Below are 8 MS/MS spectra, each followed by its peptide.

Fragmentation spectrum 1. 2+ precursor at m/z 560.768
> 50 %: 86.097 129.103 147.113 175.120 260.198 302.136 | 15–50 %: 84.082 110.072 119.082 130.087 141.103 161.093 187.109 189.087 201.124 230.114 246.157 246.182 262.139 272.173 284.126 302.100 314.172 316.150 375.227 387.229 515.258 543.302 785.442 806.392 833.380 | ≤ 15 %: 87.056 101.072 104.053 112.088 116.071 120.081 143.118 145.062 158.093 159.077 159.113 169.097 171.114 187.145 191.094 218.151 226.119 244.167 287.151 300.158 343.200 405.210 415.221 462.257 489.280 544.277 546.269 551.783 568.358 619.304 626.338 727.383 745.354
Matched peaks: 147.113 is y1 +K; 262.139 is y2 +D; 546.269 is y4 +HF; 833.380 is y7 +SAE; 189.087 is b2 +TS; 129.103 is y1-H2O; 130.087 is y1-NH3; 161.093 is a2; 84.082 is imm(K-NH3); 110.072 is imm(H); 120.081 is imm(F)
Matches: {"TSVSAEHFDK": "very strong"}
Bond coverage: 5 of 9
Measured neutral mass: 1119.521 Da

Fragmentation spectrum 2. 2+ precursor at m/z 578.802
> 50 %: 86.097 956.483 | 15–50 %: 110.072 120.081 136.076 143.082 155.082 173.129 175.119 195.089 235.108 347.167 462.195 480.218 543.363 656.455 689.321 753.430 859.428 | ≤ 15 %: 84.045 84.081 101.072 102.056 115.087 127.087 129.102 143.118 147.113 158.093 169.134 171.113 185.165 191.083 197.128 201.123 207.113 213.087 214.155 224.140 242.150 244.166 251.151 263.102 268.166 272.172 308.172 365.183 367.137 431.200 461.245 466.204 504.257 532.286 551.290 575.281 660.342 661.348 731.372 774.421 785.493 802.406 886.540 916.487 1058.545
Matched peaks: 175.119 is y1 +R; 347.167 is y3 +GD; 462.195 is y4 +D; 575.281 is y5 +I; 689.321 is y6 +N; 802.406 is y7 +L; 859.428 is y8 +G; 956.483 is y9 +P; 201.123 is b2 +SL; 158.093 is y1-NH3; 173.129 is a2; 268.166 is LPG internal; 86.097 is imm(L/I)
Matches: {"SLPGLNIDGDR": "very strong"}
Bond coverage: 8 of 10
Measured neutral mass: 1155.589 Da

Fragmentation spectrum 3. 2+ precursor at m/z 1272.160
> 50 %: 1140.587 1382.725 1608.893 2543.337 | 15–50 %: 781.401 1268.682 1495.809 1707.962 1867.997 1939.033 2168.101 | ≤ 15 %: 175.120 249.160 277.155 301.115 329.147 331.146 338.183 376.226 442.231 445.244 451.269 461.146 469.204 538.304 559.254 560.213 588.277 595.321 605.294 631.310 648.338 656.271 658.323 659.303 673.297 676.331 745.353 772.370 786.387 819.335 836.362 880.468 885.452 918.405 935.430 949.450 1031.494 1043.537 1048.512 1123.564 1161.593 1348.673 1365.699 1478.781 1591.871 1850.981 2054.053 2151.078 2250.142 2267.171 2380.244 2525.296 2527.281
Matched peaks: 175.120 is y1 +R; 338.183 is y2 +Y; 451.269 is y3 +I; 538.304 is y4 +S; 595.321 is y5 +G; 781.401 is y6 +W; 880.468 is y7 +V; 1043.537 is y8 +Y; 1140.587 is y9 +P; 1268.682 is y10 +K; 1382.725 is y11 +N; 1495.809 is y12 +L; 1608.893 is y13 +L; 1707.962 is y14 +V; 1867.997 is y15 +C(cam); 1939.033 is y16 +A; 2054.053 is y17 +D; 2168.101 is y18 +N; 2267.171 is y19 +V; 2380.244 is y20 +L; 277.155 is b2 +YL; 376.226 is b3 +V; 605.294 is b5 +ND; 676.331 is b6 +A; 836.362 is b7 +C(cam); 935.430 is b8 +V; 1048.512 is b9 +L; 1161.593 is b10 +L; 1123.564 is y9-NH3; 1365.699 is y11-NH3; 1478.781 is y12-NH3; 1591.871 is y13-NH3; 1850.981 is y15-NH3; 2151.078 is y18-NH3; 2250.142 is y19-NH3; 658.323 is b6-H2O; 659.303 is b6-NH3; 819.335 is b7-NH3; 918.405 is b8-NH3; 1031.494 is b9-NH3; 249.160 is a2; 648.338 is a6; 301.115 is NDA internal; 329.147 is VND internal; 331.146 is AC(cam)V internal; 442.231 is LVND internal; 461.146 is NDAC(cam) internal
Matches: {"YLVNDAC(cam)VLLNKPYVWGSIYR": "very strong"}
Bond coverage: 20 of 20
Measured neutral mass: 2542.305 Da

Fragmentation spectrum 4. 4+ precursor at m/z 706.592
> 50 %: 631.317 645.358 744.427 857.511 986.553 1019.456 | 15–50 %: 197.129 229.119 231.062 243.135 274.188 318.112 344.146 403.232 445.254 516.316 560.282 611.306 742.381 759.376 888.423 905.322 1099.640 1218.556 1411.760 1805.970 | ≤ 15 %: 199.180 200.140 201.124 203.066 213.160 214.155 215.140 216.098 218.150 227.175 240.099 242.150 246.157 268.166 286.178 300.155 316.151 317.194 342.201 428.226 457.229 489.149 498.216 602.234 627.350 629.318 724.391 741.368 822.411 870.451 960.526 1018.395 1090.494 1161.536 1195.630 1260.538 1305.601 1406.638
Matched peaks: 246.157 is y2 +AR; 317.194 is y3 +A; 445.254 is y4 +Q; 560.282 is y5 +D; 631.317 is y6 +A; 759.376 is y7 +Q; 888.423 is y8 +E; 1019.456 is y9 +M; 1090.494 is y10 +A; 1161.536 is y11 +A; 1218.556 is y12 +G; 1305.601 is y13 +S; 1406.638 is y14 +T; 231.062 is b2 +DD; 344.146 is b3 +L; 457.229 is b4 +L; 629.318 is b6 +TA; 428.226 is y4-NH3; 741.368 is y7-H2O; 611.306 is b6-H2O; 724.391 is b7-H2O; 203.066 is a2; 316.151 is a3; 216.098 is SGA internal; 268.166 is LTA-H2O internal; 286.178 is LTA internal; 300.155 is IDA internal; 342.201 is DLL internal
Matches: {"DDLLTALVIDAYNTSGAAMEQADQAAR": "very strong"}
Bond coverage: 17 of 26
Measured neutral mass: 2822.339 Da

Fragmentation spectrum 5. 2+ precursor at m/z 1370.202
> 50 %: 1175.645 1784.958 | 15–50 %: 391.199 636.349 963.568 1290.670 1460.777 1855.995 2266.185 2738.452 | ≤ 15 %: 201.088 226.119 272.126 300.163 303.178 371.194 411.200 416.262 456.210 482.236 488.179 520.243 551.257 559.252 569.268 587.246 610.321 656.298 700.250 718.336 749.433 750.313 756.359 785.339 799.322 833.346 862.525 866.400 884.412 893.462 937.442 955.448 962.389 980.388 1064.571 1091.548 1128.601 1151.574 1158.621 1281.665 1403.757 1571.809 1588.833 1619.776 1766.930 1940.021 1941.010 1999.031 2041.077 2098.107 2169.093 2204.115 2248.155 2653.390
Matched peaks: 303.178 is y2 +QR; 416.262 is y3 +L; 636.349 is y5 +GY; 749.433 is y6 +L; 862.525 is y7 +L; 963.568 is y8 +T; 1175.645 is y10 +PD; 1290.670 is y11 +D; 1403.757 is y12 +L; 1460.777 is y13 +G; 1588.833 is y14 +Q; 1784.958 is y16 +PV; 1855.995 is y17 +A; 2041.077 is y19 +GQ; 2098.107 is y20 +G; 2266.185 is y22 +PA; 756.359 is b9; 884.412 is b10 +Q; 955.448 is b11 +A; 1151.574 is b13 +PV; 1158.621 is y10-NH3; 1571.809 is y14-NH3; 1766.930 is y16-H2O; 2248.155 is y22-H2O; 456.210 is b5-H2O; 866.400 is b10-H2O; 937.442 is b11-H2O; 201.088 is AE internal; 226.119 is PAG internal; 272.126 is SSP internal; 411.200 is PAGGQ internal; 482.236 is PAGGQA internal; 610.321 is PVQGLD internal
Matches: {"VAESSPAGGQAPVQGLDPDTLLGYLQR": "very strong"}
Bond coverage: 17 of 26
Measured neutral mass: 2738.389 Da

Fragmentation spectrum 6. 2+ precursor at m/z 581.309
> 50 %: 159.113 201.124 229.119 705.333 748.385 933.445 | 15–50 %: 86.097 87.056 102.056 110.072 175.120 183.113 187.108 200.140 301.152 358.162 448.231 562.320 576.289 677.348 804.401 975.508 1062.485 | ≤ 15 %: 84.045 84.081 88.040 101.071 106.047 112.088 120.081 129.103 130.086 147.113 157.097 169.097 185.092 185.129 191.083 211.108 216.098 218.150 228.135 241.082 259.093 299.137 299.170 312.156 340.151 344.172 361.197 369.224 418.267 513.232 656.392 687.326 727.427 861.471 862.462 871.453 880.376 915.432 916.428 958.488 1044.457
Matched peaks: 147.113 is y1 +K; 218.150 is y2 +A; 418.267 is y4 +SI; 562.320 is y6 +GS; 677.348 is y7 +D; 748.385 is y8 +A; 861.471 is y9 +L; 975.508 is y10 +N; 187.108 is b2 +SV; 301.152 is b3 +N; 129.103 is y1-H2O; 130.086 is y1-NH3; 200.140 is y2-H2O; 201.124 is y2-NH3; 958.488 is y10-NH3; 169.097 is b2-H2O; 159.113 is a2; 185.129 is LA internal; 228.135 is NL internal; 299.170 is NLA internal; 84.081 is imm(K-NH3); 86.097 is imm(L/I); 87.056 is imm(N); 88.040 is imm(D)
Matches: {"SVNLADGSSIAK": "very strong"}
Bond coverage: 8 of 11
Measured neutral mass: 1160.603 Da

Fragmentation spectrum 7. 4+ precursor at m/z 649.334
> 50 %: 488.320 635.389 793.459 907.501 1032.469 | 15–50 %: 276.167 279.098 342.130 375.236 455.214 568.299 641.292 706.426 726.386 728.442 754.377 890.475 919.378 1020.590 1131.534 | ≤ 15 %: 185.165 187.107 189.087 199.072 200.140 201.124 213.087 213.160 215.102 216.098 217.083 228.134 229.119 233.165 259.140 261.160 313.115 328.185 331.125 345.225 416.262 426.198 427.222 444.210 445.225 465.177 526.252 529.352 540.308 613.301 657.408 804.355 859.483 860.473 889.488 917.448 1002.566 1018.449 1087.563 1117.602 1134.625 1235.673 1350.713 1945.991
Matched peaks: 276.167 is y2 +TR; 375.236 is y3 +V; 488.320 is y4 +L; 635.389 is y5 +F; 706.426 is y6 +A; 793.459 is y7 +S; 907.501 is y8 +N; 1020.590 is y9 +L; 1134.625 is y10 +N; 1235.673 is y11 +T; 1350.713 is y12 +D; 455.214 is b4; 568.299 is b5 +L; 754.377 is b6 +W; 917.448 is b7 +Y; 1032.469 is b8 +D; 1131.534 is b9 +V; 259.140 is y2-NH3; 889.488 is y8-H2O; 890.475 is y8-NH3; 1002.566 is y9-H2O; 1117.602 is y10-NH3; 427.222 is a4; 540.308 is a5; 726.386 is a6; 185.165 is VI-CO internal; 187.107 is DV-CO internal; 189.087 is DT-CO internal; 199.072 is DT-H2O internal; 200.140 is NL-CO internal; 201.124 is VT internal; 213.087 is PD internal; 213.160 is VI internal; 215.102 is DV internal; 216.098 is TN internal; 217.083 is DT internal; 228.134 is NL internal; 229.119 is ID internal; 233.165 is FL-CO internal; 261.160 is FL internal; 279.098 is YD internal; 313.115 is DTN-H2O internal; 328.185 is DVI internal; 331.125 is DTN internal; 342.130 is PDE internal; 444.210 is IDTN internal; 465.177 is WYD internal; 641.292 is PDELW internal; 804.355 is PDELWY internal
Matches: {"IPDELWYDVIDTNLNSAFLVTR": "very strong"}
Bond coverage: 17 of 21
Measured neutral mass: 2593.307 Da

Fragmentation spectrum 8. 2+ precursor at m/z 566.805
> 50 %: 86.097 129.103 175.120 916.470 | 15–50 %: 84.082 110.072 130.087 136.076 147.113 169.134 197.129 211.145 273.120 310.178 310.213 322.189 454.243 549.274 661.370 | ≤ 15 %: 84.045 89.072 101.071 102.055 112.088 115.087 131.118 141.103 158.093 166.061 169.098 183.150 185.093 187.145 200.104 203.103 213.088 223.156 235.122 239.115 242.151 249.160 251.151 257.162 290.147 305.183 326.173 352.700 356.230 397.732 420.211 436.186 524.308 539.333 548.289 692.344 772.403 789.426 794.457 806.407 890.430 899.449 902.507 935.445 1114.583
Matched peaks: 147.113 is y1 +K; 310.178 is y2 +Y; 524.308 is y4 +TL; 661.370 is y5 +H; 789.426 is y6 +Q; 902.507 is y7 +I; 129.103 is y1-H2O; 130.087 is y1-NH3; 772.403 is y6-NH3; 213.088 is b2-H2O; 326.173 is b3-H2O; 692.344 is b6-H2O; 806.407 is b7-NH3; 102.055 is a1; 203.103 is a2; 84.045 is imm(E-H2O); 84.082 is imm(K-NH3); 86.097 is imm(L/I); 101.071 is imm(Q); 110.072 is imm(H); 136.076 is imm(Y)
Matches: {"ETIQHTLYK": "very strong"}
Bond coverage: 6 of 8
Measured neutral mass: 1131.595 Da

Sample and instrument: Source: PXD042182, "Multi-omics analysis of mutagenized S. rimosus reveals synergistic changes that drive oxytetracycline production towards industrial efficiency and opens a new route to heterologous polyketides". The origin of the sample is Streptomyces rimosus subsp. rimosus. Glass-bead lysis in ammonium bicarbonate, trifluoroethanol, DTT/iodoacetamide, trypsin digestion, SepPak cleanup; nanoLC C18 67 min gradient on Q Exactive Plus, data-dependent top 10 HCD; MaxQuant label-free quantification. The enzyme used for digestion was trypsin. Peaks come from MaxQuant's processed lists, in which most multiply charged fragments are given as 1+.